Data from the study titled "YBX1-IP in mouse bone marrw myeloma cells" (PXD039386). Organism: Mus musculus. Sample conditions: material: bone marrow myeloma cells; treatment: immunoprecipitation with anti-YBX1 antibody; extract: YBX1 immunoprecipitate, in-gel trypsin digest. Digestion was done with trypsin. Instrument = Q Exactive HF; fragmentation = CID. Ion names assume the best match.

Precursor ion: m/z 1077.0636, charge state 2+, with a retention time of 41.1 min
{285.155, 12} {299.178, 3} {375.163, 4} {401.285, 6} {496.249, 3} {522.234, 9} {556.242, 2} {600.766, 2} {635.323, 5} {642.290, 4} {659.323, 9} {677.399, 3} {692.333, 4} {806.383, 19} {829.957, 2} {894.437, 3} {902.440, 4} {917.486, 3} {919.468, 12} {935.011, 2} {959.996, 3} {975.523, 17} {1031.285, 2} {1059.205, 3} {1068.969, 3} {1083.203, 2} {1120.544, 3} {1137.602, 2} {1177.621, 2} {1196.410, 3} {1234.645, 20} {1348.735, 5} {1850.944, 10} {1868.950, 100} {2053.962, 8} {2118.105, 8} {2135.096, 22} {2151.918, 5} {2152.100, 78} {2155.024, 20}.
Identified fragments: 285.155 -> b2; 375.163 -> int(PGGY); 401.285 -> y3; 496.249 -> b5; 522.234 -> int(PGGYF); 635.323 -> int(PGGYFI); 642.290 -> b6-NH3; 659.323 -> b6; 677.399 -> y5; 806.383 -> b7; 902.440 -> b8-NH3; 919.468 -> b8; 975.523 -> y8; 1177.621 -> y10; 1234.645 -> y11; 1850.944 -> y17-H2O; 1868.950 -> y17
Hits:
#1 (cam)-LNPGGYFIGTTPNSFELIR 70%
#2 anything else 30%
Precursor neutral mass: 2152.113 Da